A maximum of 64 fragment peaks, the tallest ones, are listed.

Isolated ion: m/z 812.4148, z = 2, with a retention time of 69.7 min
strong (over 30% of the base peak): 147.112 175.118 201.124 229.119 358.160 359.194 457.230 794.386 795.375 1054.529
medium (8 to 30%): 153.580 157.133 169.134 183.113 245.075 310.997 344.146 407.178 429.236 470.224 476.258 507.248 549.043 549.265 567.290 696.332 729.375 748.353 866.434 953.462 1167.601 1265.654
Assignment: LDEVITSHGAIEPDK
Estimated probability: 0.99
Other possibilities: none
Modified residues: none
Molecular formula: C70H114N18O26
Backbone bonds with an ion: 9 of 14
Species: Homo sapiens
Observed mass: 1622.815 Da
Residues the ladder does not order: L1-D2, G9-E12, P13-D14
Peaks accounted for: 147.112 is y1; 201.124 is a2; 229.119 is b2; 245.075 is int(DE); 344.146 is int(DEV); 358.160 is b3; 359.194 is y3; 429.236 is a4; 457.230 is b4; 470.224 is y4-18; 729.375 is y7; 866.434 is y8; 953.462 is y9; 1054.529 is y10; 1167.601 is y11; 1265.654 is b12

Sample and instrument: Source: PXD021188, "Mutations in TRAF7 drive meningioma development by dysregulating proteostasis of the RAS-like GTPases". The sample was sourced from Homo sapiens. Conditions of this sample: material: primary meningeal cells; extract: tryptic digest, total proteome. Proteolysis: trypsin. MS used: Q Exactive HF.